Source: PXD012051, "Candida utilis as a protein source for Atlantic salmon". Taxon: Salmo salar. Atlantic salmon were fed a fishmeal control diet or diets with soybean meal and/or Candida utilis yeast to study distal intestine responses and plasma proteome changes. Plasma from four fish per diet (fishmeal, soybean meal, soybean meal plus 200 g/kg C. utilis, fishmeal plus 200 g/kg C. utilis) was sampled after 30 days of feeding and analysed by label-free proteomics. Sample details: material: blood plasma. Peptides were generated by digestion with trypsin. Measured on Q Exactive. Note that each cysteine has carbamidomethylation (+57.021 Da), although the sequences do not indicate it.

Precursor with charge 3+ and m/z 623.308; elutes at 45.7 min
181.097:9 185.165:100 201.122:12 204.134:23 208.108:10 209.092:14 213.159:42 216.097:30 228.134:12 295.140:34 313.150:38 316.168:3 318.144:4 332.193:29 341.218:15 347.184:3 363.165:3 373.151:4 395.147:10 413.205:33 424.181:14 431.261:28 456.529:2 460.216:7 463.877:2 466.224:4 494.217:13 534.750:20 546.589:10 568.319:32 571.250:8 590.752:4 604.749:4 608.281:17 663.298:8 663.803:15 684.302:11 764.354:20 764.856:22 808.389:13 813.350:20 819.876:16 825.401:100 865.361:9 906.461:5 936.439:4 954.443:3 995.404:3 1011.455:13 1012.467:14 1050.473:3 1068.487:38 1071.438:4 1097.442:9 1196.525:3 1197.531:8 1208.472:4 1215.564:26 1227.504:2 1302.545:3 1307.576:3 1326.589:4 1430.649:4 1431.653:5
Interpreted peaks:
a2	185.165
y2	204.134
b2	213.159
internal SQ	216.097
internal VQ	228.134
internal QPS-H2O	295.140
internal QPS	313.150
y3	332.193
b3	341.218
internal SQF	363.165
internal PCH	395.147
y7²⁺	413.205
y4	431.261
internal PSQF	460.216
internal PCHV	494.217
y10²⁺	534.750
y5	568.319
y11²⁺	608.281
y12-NH3²⁺	663.803
y14²⁺	764.354
y14²⁺ M+1	764.856
y15-NH3²⁺	819.876
y7	825.401
y8-H2O	936.439
y8	954.443
y10-H2O	1050.473
y10	1068.487
y11	1215.564
y12-NH3	1326.589
y13	1430.649
y13 M+1	1431.653
Assignment: LVQPSQFGGEPCHVQGK
Estimated confidence: very strong, 99%
PTMs: only the fixed ones; Formula: C81H126N24O25S; Monoisotopic mass: 1866.9047 Da; Backbone bonds with an ion: 11 of 16; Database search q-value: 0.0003; Protein: Complement component C8 beta chain (c8b, A0A1S3R506); Neutral mass: 1866.902 Da